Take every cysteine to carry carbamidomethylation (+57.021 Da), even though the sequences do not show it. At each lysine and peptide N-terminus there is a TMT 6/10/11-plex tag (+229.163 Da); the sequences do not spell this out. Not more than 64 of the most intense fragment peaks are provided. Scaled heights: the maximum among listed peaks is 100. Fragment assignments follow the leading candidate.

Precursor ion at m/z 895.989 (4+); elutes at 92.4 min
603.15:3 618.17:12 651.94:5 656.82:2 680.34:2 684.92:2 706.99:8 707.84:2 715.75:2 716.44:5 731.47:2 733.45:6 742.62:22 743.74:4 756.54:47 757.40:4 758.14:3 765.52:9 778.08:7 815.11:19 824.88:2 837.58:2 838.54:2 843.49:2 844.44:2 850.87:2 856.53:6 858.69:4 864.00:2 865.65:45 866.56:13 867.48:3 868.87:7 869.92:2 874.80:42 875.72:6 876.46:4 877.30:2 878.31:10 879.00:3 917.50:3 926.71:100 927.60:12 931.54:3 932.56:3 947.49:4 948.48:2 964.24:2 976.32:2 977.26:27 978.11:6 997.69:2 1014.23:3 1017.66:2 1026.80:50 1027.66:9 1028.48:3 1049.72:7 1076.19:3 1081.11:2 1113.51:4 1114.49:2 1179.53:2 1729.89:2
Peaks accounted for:
y13^2	926.71
y15^2	1026.80
b15^2	865.65
y14^2	977.26
y9^2	742.62
b14^2	815.11
y12^2	878.31
b13^2	765.52
y10^2	778.08
b19^2	1049.72
b5	733.45
y14^3	651.94
b9	1113.51
b7	917.50
y16^2	1076.19
y15-H2O^2	1017.66
b9 isotope	1114.49
b15	1729.89
Top candidate: YGPGEPSPVSETVVTPEAAPEKNPVDVK (90%)
PTMs: only the fixed ones; Formula: C152[13C]12H261N34[15N]3O51; Theoretical neutral mass: 3579.9281 Da; Share of listed intensity explained: 56%; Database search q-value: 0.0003; Source protein: Neural cell adhesion molecule L1 (L1CAM, P32004); Protein positions: 695-722; Organism: Homo sapiens; Order taken from the database: Y1-E5, P6-S7, P8-V9, S10-T12, E17-A18, P20-K28

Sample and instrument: The analysed material came from Homo sapiens. Recorded for this sample: fraction: 18. The digesting enzyme was trypsin. Acquisition: CID on Orbitrap Fusion Lumos. The fragment scans are low resolution (about ±0.5 m/z).